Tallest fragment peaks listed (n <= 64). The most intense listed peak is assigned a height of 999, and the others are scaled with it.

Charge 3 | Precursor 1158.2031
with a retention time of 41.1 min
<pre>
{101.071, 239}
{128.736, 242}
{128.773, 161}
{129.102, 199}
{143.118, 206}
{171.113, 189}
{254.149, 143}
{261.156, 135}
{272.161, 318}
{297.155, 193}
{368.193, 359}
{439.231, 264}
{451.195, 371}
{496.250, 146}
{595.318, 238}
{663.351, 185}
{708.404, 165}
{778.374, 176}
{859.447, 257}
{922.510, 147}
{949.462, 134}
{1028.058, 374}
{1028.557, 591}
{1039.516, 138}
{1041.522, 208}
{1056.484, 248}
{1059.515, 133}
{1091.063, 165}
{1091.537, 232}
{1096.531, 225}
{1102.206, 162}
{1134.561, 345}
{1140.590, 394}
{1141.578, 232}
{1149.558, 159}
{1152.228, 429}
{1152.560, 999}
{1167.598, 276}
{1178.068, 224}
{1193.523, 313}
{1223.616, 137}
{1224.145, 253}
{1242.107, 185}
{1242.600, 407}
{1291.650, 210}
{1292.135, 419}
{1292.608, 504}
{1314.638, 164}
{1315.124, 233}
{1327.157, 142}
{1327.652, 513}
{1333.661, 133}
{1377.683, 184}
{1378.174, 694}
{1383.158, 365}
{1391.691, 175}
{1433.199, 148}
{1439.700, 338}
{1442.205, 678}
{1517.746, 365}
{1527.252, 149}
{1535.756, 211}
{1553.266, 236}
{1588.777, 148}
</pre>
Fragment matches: 1291.65: y11, 1039.52: y18 2+, 1178.07: y20 2+ +NY, 1242.60: y21 2+ +E, 1292.14: y22 2+ +V, 1327.65: y23 2+ +A, 1378.17: y24 2+ +T, 1442.21: y25 2+ +Q, 1527.25: y27 2+ +GL, 129.10: y1-H2O, 1433.20: y25-H2O 2+, 1152.23: parent-H2O 3+, 1152.56: parent-NH3 3+, 272.16: internal TAV, 101.07: imm Q
Rank 1: SDCNGLQTAVENYMLDN[+0.9840]GRVPVAWSSREMTK, long shot or SDCNGLQTAVEN[+0.9840]YMLDNGRVPVAWSSREMTK, long shot

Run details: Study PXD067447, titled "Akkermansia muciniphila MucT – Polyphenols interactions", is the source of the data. Species of origin: Akkermansia muciniphila ATCC BAA-835. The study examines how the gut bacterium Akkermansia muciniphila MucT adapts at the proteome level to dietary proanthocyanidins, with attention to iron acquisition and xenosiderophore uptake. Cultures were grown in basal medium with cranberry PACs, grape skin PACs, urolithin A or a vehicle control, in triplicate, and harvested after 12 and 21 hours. The sample: strain: MucT (ATCC BAA-835); material: cells; medium: basal medium; treatment: vehicle control; time: 21 h. Peptides were generated by digestion with trypsin. Fragmentation was carried out by HCD, with Orbitrap Exploris 480 as the instrument.